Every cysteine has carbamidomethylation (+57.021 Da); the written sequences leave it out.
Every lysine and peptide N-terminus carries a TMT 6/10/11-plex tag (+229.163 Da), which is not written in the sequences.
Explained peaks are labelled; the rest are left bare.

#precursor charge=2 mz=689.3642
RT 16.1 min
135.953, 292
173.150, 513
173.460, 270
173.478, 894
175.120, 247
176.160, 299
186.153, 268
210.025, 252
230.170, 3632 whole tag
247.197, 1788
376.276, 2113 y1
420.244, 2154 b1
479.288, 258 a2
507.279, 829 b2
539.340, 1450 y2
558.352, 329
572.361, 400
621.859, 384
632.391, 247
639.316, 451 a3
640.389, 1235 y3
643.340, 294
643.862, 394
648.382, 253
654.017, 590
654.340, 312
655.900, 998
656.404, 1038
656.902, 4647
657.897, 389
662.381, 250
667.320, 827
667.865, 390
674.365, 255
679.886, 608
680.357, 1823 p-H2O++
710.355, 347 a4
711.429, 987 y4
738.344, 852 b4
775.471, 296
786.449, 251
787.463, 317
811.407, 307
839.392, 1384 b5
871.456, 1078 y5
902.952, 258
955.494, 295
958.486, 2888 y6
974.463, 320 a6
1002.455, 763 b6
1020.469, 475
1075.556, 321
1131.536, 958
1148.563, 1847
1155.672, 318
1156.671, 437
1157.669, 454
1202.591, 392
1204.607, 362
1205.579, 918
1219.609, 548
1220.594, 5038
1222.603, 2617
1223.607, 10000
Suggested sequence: W[+3.9949]SCATYK (90%)
Modifications: oxidation to kynurenine on W1 | Calculated mass: 1376.7164 Da | Backbone bonds with an ion: 6 of 6 | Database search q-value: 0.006 | Neutral mass: 1376.714 Da | Residues whose order the peaks leave open: none

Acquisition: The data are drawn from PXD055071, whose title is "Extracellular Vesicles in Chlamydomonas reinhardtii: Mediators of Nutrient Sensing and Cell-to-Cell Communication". Organism(s): Chlamydomonas reinhardtii. Sample details: material: extracellular vesicles from culture medium. Protein digestion was performed with trypsin. Setup: Orbitrap Fusion, HCD.